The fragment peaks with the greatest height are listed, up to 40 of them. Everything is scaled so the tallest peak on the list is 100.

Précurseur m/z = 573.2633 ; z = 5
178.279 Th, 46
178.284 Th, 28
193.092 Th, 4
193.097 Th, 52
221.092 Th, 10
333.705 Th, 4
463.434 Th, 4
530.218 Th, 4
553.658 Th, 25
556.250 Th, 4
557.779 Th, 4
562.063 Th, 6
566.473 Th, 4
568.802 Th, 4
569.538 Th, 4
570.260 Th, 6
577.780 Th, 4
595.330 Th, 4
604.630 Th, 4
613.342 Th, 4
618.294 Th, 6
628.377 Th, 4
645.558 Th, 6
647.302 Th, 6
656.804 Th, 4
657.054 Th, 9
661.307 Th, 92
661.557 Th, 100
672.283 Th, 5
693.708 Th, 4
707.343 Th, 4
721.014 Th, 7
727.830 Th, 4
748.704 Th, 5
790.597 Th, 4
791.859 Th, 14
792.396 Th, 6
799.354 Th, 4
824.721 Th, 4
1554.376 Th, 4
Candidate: GYGDYFGHSTGHGLGM[Oxidation]EVHESPGLSVR
Probability correct: 60%
Close rivals: -
Assignments: 193.097 is a2 | 221.092 is b2 | 628.377 is y6 | 707.343 is y13^2+ | 792.396 is y15^2+

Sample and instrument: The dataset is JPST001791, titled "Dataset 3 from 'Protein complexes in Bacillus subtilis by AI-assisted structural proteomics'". Taxonomy: Bacillus subtilis subsp. subtilis str. 168. Proteins were cut into peptides with trypsin. Instrument used: Orbitrap Fusion Lumos.